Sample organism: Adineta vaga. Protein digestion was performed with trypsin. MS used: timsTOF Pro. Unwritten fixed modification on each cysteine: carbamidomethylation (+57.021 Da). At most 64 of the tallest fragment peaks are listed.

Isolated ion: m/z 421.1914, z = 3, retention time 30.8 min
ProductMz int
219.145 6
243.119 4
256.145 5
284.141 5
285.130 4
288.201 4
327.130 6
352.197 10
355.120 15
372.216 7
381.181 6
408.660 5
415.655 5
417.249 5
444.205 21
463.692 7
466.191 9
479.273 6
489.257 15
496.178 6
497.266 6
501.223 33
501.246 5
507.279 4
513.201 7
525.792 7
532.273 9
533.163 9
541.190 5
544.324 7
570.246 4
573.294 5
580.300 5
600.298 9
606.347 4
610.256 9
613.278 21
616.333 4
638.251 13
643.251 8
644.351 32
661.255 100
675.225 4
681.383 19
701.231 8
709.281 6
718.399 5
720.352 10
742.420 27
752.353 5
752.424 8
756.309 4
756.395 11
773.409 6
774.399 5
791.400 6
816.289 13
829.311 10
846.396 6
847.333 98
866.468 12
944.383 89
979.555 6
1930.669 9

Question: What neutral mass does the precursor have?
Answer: (m/z − 1.00728) × 3 = 1260.552 Da.

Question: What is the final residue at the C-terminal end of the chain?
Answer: K (lysine).

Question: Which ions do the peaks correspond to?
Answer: 444.205 is y3 +HCK; 501.223 is y4 +G; 661.255 is y5 +C; 847.333 is y6 +W; 944.383 is y7 +P; 415.655 is y6-NH3++; 219.145 is a2; 256.145 is PW-CO internal; 284.141 is PW internal; 355.120 is CGH internal; 638.251 is PWCGH internal

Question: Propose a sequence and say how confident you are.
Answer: FVAPWCGHCK - almost certain

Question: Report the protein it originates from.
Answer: Protein disulfide-isomerase (EDS130_LOCUS11034, A0A814BDC9, Adineta ricciae), residues 123 to 132; number of other genes with the same peptide: 14.